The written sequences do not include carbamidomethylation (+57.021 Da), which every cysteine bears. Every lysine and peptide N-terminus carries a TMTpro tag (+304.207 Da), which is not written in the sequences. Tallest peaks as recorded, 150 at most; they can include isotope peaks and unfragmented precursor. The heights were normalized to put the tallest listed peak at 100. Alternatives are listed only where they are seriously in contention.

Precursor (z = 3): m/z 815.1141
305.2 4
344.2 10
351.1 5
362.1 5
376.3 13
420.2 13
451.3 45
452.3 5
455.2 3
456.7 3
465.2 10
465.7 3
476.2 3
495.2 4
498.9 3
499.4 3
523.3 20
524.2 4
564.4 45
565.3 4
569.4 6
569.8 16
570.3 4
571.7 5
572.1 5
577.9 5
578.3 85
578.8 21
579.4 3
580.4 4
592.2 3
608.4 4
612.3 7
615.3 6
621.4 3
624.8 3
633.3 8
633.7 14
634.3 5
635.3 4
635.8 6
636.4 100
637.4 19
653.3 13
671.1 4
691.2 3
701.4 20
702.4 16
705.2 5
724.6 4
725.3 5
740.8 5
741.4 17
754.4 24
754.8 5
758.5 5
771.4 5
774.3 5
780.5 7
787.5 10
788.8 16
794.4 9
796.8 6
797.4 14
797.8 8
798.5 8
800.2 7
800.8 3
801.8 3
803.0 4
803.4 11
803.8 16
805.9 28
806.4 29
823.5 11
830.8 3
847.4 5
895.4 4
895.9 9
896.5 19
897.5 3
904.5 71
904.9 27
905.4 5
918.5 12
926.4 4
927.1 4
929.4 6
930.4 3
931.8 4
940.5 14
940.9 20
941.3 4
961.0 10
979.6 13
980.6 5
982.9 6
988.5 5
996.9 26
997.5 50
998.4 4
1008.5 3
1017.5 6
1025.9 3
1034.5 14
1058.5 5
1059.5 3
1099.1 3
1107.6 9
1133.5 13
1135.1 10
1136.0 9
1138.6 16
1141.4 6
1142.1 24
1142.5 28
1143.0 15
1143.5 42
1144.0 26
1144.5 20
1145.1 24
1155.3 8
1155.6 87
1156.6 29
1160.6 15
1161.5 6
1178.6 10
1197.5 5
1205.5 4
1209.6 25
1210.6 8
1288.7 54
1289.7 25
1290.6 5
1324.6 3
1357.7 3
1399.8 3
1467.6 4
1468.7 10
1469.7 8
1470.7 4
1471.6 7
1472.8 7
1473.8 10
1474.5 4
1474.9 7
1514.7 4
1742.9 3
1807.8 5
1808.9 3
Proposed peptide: AFIPYTYQPENNHLK - high, 99%
Formula: C102[13C]14H173N23[15N]4O30; Calculated monoisotopic mass: 2442.3193 Da; Precursor mass error: +0.5 ppm; Intensity explained: 48%; Cleavages seen: 12 of 14; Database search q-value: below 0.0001; Observed mass: 2442.320 Da
Annotated peaks:
mz,ion
376.3,b1
451.3,y1
452.3,y1 13C
465.2,y5++
523.3,b2
524.2,b2 13C
564.4,y2
565.3,y2 13C
578.3,y7++
608.4,a3
636.4,b3
637.4,b3 13C
701.4,y3
797.4,y4-H2O
805.9,b11-H2O++
896.5,b5
897.5,b5 13C
904.5,y12++
940.9,b13++
961.0,y13++
979.6,b6-H2O
980.6,b6-H2O 13C
996.9,b14++
997.5,b6
998.4,b6 13C
1034.5,y14++
1058.5,y6
1059.5,y6 13C
1155.6,y7
1156.6,y7 13C
1160.6,b7
1161.5,b7 13C
1288.7,b8
1289.7,b8 13C
1514.7,b10
1742.9,b12
1807.8,y12
1808.9,y12 13C

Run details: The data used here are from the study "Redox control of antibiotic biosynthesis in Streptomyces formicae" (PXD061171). The sample comes from Streptomyces formicae. The sample: material: whole-cell biomass; medium: SFM agar; time: 5 days growth. Digestion: trypsin. Fragmentation by CID; spectra measured on Orbitrap Eclipse. MS2 resolution: low (0.5 m/z tolerance).